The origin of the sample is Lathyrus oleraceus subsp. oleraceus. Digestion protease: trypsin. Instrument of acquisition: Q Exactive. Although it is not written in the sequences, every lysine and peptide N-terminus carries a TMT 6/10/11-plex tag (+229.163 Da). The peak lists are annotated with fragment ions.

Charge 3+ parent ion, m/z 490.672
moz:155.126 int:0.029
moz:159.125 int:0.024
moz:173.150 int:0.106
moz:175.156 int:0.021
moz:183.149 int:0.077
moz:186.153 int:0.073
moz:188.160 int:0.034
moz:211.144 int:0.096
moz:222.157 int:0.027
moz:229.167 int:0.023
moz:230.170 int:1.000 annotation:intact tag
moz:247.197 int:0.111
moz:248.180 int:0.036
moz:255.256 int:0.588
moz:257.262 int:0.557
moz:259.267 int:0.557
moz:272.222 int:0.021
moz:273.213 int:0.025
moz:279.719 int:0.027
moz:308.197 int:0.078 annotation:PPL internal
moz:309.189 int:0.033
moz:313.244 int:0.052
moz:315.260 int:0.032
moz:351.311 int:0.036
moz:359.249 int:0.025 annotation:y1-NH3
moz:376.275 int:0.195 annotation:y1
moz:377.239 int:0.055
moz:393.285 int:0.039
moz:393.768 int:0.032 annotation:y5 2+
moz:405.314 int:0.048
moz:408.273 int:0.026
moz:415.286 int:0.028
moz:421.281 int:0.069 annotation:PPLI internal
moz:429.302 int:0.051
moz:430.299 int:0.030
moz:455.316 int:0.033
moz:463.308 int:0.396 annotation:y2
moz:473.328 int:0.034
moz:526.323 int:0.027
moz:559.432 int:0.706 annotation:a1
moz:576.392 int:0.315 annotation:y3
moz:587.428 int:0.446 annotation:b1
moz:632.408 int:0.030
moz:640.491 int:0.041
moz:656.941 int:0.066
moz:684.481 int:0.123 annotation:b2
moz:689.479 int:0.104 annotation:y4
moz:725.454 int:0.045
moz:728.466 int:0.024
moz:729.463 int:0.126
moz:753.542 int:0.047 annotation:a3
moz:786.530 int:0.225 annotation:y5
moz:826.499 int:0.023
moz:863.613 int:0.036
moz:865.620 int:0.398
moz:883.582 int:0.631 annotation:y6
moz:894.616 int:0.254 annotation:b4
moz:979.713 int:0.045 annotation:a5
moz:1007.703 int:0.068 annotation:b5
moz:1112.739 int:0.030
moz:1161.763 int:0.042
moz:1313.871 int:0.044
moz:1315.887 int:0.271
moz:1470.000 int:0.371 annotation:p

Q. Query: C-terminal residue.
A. K, lysine.

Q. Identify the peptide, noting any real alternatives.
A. KPPLISK (confidence 99%)

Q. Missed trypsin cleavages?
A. No.

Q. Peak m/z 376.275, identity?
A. m/z 376.275 is labelled y1, which refers to the last residue (K), charge 1+.

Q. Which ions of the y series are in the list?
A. y1, y2, y3, y4, y5 and y6.

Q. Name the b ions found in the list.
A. b1, b2, b4 and b5.